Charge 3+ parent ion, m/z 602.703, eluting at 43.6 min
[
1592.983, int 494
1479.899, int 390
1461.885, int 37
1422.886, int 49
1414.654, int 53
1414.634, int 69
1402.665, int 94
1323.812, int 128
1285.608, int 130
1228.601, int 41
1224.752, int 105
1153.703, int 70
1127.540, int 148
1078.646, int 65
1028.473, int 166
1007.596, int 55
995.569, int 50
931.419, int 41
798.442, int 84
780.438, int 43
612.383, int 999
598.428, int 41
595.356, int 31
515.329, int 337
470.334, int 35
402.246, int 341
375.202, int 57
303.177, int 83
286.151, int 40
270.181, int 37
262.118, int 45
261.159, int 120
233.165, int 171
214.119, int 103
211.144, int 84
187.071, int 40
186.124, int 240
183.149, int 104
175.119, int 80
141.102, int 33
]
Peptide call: (cam)-GVIGVVAGGGRIDKPLLK
P(correct): 35%
Close rivals: other [65%]
Peak annotations: 186.124 [a2+] | 214.119 [b2+] | 270.181 [int. VIG] | 470.334 [y4+] | 598.428 [y5+] | 1153.703 [y11+] | 1224.752 [y12+] | 1323.812 [y13+] | 1422.886 [y14+] | 1461.885 [y15-H2O+] | 1479.899 [y15+] | 1592.983 [y16+]

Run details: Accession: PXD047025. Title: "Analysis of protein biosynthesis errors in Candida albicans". Organism of origin: Candida albicans. Experimental condition: strain: T0; genotype: wild type; material: cells; medium: YPD; time: exponential phase (OD 1.0-1.5). Cleavage enzyme: trypsin. The data come from Q Exactive.